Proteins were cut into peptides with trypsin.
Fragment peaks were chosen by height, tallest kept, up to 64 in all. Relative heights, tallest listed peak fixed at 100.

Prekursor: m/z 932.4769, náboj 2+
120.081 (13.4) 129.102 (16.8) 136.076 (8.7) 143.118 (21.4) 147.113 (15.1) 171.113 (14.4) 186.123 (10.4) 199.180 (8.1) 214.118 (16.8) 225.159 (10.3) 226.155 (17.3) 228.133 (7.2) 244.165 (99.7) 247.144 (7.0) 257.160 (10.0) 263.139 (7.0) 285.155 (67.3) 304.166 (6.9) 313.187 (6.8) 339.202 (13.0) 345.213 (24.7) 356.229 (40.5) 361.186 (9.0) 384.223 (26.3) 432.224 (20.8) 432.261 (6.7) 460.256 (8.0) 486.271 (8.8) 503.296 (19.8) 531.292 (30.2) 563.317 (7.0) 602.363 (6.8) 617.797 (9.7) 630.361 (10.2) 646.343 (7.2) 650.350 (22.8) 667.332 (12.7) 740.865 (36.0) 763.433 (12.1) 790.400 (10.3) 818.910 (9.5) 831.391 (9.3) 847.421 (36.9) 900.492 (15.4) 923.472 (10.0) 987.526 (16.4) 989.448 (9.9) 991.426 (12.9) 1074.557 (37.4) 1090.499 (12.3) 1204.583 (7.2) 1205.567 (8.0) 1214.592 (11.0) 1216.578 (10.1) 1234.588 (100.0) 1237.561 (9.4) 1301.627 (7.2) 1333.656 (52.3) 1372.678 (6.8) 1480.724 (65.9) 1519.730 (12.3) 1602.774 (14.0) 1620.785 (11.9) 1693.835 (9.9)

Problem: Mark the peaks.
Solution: y1 +K = 147.11, y2 +P = 244.17, y3 +T = 345.21, y5 +AF = 563.32, y6 +S = 650.35, y7 +L = 763.43, y8 +H = 900.49, y9 +S = 987.53, y10 +S = 1074.56, y11 +C(+57.02) = 1234.59, y11(2+) = 617.80, y12 +V = 1333.66, y12(2+) = 667.33, y13 +F = 1480.72, y13(2+) = 740.87, y15(2+) +GV = 818.91, y16 +G = 1693.84, y16(2+) = 847.42, b2 +AV = 171.11, b3 +G = 228.13, b4 +G = 285.16, b5 +V = 384.22, b6 +F = 531.29, b7 +V = 630.36, b12 = 1214.59, b13 +S = 1301.63, b14 +A = 1372.68, b15 +F = 1519.73, b16 +T = 1620.79, y1-H2O = 129.10, y2-H2O = 226.16, y11-H2O = 1216.58, b16-H2O = 1602.77, a2 = 143.12, a4 = 257.16, a5 = 356.23, a6 = 503.30, a7 = 602.36, precursor-H2O(2+) = 923.47, int VGG = 214.12, int VF = 247.14, int GVF = 304.17, int VGGV = 313.19, int GGVF = 361.19, imm. F = 120.08

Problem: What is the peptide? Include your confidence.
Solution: AVGGVFVC(+57.02)SSHLSAFTPK [confident, 99%]

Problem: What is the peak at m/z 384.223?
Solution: For m/z 384.223, the assignment is b5: the first 5 residues (AVGGV), charge 1+.

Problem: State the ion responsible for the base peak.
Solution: m/z 1234.588 corresponds to y11, i.e. the last 11 residues (CSSHLSAFTPK), charge 1+.

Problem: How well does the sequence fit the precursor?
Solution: The theoretical m/z is 932.4747, which gives an error of +2.3 ppm.